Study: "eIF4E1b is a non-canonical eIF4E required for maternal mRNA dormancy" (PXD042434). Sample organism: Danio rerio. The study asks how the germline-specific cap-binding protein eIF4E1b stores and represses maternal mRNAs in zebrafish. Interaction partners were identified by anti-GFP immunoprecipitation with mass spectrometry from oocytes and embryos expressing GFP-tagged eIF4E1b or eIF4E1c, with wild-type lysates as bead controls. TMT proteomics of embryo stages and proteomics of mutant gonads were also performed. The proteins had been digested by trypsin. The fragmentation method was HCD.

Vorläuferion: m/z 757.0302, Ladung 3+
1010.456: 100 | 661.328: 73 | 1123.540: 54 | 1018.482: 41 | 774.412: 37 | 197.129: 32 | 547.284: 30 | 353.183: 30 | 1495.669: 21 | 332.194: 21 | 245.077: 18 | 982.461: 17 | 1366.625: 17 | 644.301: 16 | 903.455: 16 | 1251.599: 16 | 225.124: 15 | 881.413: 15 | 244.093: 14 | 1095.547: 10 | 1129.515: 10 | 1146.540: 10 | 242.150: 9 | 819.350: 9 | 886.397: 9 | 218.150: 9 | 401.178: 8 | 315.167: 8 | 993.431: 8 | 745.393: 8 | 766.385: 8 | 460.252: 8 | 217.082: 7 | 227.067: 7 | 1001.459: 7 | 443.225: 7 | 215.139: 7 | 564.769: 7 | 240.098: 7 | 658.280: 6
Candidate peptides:
#1 (pyro)-QIQQERDELQDEINSQNAK (firm, 99%)
Mods: cyclisation to pyroglutamate on the N-terminus
Molecular formula: C92H149N29O38
Monoisotopic mass: 2268.0618 Da
Explained intensity: 94%
Bonds covered: 14 of 18
Observed mass: 2268.069 Da
Order not fixed by the main ion series: Q1-I2, Q4-R6, A18-K19
Matched peaks: {"197.129": "a2", "217.082": "internal-DE-28", "218.150": "y2", "225.124": "b2", "227.067": "internal-DE-18", "242.150": "internal-IQ", "244.093": "internal-QD", "245.077": "internal-DE", "315.167": "y3-17", "332.194": "y3", "353.183": "b3", "401.178": "internal-ERD", "443.225": "y4-17", "460.252": "y4", "547.284": "y5", "564.769": "y10-18^2+", "644.301": "y6-17", "661.328": "y6", "766.385": "b6", "774.412": "y7", "881.413": "b7", "903.455": "y8", "982.461": "a8", "993.431": "b8-17", "1001.459": "y9-17", "1010.456": "b8", "1018.482": "y9", "1095.547": "a9", "1123.540": "b9", "1129.515": "y10-17", "1146.540": "y10", "1251.599": "b10", "1366.625": "b11", "1495.669": "b12"}